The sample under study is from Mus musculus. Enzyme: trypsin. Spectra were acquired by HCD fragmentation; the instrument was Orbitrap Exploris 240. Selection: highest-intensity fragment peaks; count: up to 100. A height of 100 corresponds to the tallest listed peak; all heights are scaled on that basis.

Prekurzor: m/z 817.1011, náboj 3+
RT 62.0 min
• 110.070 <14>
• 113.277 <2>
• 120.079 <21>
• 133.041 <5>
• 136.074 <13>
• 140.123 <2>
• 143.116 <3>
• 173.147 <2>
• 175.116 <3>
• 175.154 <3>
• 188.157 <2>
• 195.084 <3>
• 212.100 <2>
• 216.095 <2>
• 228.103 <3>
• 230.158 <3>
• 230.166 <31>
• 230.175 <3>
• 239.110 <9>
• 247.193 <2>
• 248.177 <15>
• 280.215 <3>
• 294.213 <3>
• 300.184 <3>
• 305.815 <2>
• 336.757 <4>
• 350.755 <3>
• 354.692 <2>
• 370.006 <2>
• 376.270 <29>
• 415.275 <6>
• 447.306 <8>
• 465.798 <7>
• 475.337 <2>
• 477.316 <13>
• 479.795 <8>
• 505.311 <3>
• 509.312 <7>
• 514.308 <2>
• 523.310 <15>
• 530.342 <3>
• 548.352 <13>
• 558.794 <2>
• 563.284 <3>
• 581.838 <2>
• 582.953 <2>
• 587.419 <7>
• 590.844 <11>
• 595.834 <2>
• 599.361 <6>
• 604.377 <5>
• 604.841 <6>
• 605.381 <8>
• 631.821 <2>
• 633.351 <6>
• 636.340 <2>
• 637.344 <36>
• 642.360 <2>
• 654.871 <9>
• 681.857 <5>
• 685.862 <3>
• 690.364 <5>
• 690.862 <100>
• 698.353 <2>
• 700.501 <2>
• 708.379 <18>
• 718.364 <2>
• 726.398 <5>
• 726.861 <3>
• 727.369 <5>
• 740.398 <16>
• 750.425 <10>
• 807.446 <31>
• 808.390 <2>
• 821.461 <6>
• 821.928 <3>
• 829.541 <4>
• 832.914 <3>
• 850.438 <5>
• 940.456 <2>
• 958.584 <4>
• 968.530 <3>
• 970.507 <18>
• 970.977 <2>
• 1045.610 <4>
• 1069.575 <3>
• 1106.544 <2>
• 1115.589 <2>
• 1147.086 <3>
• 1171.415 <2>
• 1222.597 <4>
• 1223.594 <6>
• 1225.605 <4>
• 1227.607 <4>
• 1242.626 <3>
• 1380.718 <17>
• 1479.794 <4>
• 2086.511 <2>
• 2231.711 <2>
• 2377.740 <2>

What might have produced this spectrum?
[+229.1629]-K[+229.1629]IQ[+0.9840]ESYGDVYGIC[+57.0215]TK[+229.1629] (confident)

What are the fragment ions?
376.27: y1+, 477.32: y2+, 637.34: y3+, 750.43: y4+, 807.45: y5+, 970.51: y6+, 1069.58: y7+, 587.42: b1+, 294.21: b1++, 700.50: b2+, 350.76: b2++, 829.54: b3+, 415.28: b3++, 958.58: b4+, 479.80: b4++, 1045.61: b5+, 523.31: b5++, 604.84: b6++, 633.35: b7++, 1380.72: b8+, 690.86: b8++, 1479.79: b9+, 740.40: b9++, 821.93: b10++, 850.44: b11++, 230.16: y2-H2O++, 514.31: b5-H2O++, 595.83: b6-H2O++, 681.86: b8-H2O++, 133.04: immonium C(cam), 136.07: immonium Y, 230.17: cleaved tag

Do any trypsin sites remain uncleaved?
Yes, 1; the enzyme did not cut after K1.

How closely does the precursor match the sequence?
Against the calculated m/z of 817.1132, the error is -14.9 ppm.

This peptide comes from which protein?
Plasma membrane calcium-transporting ATPase 1 (Atp2b1, G5E829), residues 48 to 62.